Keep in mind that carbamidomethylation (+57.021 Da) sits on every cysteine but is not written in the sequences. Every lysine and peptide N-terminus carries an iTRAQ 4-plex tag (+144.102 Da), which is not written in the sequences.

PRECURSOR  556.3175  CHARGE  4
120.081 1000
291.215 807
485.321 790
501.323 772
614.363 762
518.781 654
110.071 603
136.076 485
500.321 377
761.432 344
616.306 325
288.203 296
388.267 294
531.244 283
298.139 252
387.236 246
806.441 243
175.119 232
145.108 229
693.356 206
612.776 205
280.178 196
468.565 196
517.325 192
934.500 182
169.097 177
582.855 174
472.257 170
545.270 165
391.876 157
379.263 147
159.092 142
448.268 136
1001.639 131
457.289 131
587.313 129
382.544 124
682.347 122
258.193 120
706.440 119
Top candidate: IEINFPAEYPFKPPK
Confidence: high
PTMs: only the fixed ones
Theoretical neutral mass: 2221.2512 Da
Bond coverage: 11 of 14
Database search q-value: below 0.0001
Organism: Mus musculus
Precursor neutral mass: 2221.241 Da
Order taken from the database: P6-E8, P10-F11
Labelled peaks: 120.081 immonium F; 136.076 immonium Y; 145.108 tag ion; 169.097 internal PA; 258.193 b1; 291.215 y1; 298.139 internal PAE; 379.263 y4^2; 387.236 b2; 388.267 y2; 472.257 internal INFP; 485.321 y3; 500.321 b3; 501.323 y6^2; 517.325 internal PFK; 582.855 y7^2; 614.363 b4; 761.432 b5; 1001.639 y6

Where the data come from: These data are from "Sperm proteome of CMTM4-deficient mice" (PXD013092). The sample derives from Mus musculus. Recorded for this sample: material: sperm; itraq mix: Cmtm4 knockout and wild type. Proteins were proteolysed with trypsin. Spectra were acquired on Q Exactive.